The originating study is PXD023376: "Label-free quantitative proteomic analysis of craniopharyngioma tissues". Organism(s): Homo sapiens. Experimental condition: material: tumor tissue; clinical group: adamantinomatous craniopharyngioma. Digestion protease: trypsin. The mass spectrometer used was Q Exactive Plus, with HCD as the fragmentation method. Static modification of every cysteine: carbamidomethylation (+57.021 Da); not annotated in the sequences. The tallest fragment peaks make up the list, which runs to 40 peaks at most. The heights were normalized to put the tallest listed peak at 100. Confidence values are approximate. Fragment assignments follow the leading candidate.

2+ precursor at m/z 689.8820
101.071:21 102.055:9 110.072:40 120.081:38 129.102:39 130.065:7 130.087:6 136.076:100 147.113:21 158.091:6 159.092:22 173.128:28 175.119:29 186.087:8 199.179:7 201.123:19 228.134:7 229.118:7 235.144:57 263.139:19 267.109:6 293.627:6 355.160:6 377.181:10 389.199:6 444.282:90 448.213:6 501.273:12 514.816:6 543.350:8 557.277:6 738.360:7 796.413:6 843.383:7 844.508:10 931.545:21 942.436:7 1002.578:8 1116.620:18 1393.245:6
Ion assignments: 147.113 y1, 444.282 y4, 543.350 y5, 844.508 y8, 931.545 y9, 1002.578 y10, 1116.620 y11, 263.139 b2, 377.181 b3, 448.213 b4, 129.102 y1-H2O, 130.087 y1-NH3, 235.144 a2, 158.091 internal-NA-CO, 173.128 internal-SL-CO, 186.087 internal-NA, 201.123 internal-SL, 389.199 internal-SSTI, 136.076 Y immonium
Proposed sequence: VYNASSTIVPSLK [0.99]
Formula: C62H103N15O20
Precursor error: -0.7 ppm
Matched intensity: 65%
Protein match: Aladin (AAAS, Q9NRG9)
Protein's organism: Homo sapiens
Observed mass: 1377.749 Da
Stretches of unproven order: V1-Y2, S6-I8, P10-L12